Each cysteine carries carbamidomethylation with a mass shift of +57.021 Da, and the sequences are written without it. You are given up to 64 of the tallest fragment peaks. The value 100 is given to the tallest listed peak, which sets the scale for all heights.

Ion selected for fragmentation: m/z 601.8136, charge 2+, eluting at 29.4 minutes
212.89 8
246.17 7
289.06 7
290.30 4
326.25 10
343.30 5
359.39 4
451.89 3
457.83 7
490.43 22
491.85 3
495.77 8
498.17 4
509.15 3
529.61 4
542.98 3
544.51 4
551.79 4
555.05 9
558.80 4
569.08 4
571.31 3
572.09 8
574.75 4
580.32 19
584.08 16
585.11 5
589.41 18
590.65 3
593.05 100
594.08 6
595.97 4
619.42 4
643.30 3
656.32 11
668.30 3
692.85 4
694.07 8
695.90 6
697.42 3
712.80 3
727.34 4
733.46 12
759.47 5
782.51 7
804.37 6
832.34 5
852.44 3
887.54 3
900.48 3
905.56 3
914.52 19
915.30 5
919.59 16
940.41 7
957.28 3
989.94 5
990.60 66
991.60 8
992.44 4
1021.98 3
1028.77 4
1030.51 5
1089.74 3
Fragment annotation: 246.17: y2, 359.39: y3, 490.43: y4, 619.42: y5, 733.46: y6, 804.37: y7, 919.59: y8, 990.60: y9, 495.77: y9^2, 584.08: b6, 940.41: b9-NH3, 593.05: precursor-H2O^2, 585.11: b6 M+1, 991.60: y9 M+1
Potential peptides:
#1 IVADANEMLAR, 0.99
Modifications: none | Calculated mass: 1201.6125 Da | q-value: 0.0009 | Measured neutral mass: 1201.613 Da

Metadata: Experimental condition: organism: Thraustochytrium sp; strain: ATCC 26185; material: cells; treatment: NaCl 0 g/L. Protein cleavage by trypsin. The experiment used CID for fragmentation. Expect fragment mass errors of up to 0.5 m/z.